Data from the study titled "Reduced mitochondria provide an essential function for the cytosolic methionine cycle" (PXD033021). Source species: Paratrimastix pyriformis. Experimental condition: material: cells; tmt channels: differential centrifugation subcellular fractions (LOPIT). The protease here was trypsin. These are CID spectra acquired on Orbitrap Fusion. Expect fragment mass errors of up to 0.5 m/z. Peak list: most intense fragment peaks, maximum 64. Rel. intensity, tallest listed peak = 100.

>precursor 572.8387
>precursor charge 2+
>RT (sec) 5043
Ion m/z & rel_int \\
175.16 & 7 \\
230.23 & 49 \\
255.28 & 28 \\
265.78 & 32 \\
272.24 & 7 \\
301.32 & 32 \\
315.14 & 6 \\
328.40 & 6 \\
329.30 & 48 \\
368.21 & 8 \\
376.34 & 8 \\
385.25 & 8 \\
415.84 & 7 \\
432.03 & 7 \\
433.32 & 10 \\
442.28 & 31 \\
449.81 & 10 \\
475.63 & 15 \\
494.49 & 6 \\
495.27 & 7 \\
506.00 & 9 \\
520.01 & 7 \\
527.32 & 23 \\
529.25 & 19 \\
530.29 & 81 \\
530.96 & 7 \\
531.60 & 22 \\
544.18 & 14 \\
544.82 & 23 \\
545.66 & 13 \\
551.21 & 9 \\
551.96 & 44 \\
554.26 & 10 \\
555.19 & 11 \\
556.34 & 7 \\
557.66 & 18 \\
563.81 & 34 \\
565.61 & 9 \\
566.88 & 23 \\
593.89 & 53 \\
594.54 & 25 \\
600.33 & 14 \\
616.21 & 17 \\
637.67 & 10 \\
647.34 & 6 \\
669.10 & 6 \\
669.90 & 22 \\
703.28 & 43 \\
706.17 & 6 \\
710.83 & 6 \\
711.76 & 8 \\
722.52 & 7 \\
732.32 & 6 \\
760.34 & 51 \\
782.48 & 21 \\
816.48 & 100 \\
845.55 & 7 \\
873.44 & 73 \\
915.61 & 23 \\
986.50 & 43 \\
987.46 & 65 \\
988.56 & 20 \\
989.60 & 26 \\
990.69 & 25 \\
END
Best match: (tmt)-VLSAC(cam)LPR
Match confidence: 0.80
Runners-up: (tmt)-VLSAC(cam)IPR, probability 0.20
These differ only by I and L, which have the same mass.
Measured neutral mass: 1143.663 Da
Annotation for the first candidate:
- y1, 175.16
- y2, 272.24
- a1, 301.32
- b1, 329.30
- y3-NH3, 368.21
- y3, 385.25
- b2, 442.28
- b3, 529.25
- parent-H2O 2+, 563.81
- b4, 600.33
- y5, 616.21
- y6, 703.28
- a5, 732.32
- b5, 760.34
- y7, 816.48
- a6, 845.55
- b6, 873.44